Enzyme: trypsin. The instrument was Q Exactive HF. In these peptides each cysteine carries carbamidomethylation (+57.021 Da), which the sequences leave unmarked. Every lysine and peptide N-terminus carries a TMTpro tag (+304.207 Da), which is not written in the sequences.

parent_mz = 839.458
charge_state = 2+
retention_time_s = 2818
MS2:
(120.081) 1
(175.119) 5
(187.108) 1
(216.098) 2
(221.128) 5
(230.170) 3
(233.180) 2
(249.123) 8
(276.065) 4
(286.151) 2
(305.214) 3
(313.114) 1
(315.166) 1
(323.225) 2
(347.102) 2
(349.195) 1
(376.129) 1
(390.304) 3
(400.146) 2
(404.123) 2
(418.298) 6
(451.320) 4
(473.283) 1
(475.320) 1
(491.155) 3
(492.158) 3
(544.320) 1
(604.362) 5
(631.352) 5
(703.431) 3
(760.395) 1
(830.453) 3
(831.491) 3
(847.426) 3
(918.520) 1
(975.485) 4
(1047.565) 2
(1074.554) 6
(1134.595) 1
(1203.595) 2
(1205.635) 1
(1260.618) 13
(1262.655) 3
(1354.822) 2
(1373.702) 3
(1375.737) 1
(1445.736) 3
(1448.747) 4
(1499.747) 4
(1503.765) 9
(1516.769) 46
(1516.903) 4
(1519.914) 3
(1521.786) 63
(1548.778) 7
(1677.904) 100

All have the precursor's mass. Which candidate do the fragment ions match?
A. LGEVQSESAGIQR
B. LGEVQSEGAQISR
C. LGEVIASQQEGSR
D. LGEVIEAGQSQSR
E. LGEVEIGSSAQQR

Candidate A, LGEVQSESAGIQR. Matched ions (b and y): 21 for A, 15 for B, 9 for C, 9 for D and 10 for E.

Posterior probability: 0.99
Fragment ions: y1 (175.119) | y4 (473.283) | y5 (544.320) | y6 (631.352) | y7 (760.395) | y8 (847.426) | y9 (975.485) | y10 (1074.554) | y11 (1203.595) | y12 (1260.618) | b1 (418.298) | b2 (475.320) | b3 (604.362) | b4 (703.431) | b5 (831.491) | b6 (918.520) | b7 (1047.565) | b8 (1134.595) | b9 (1205.635) | b10 (1262.655) | b11 (1375.737) | y2-17 (286.151) | a1 (390.304) | p-18^2 (830.453) | p (1677.904) | int SAG (216.098) | int VQS (315.166) | intact tag (305.214)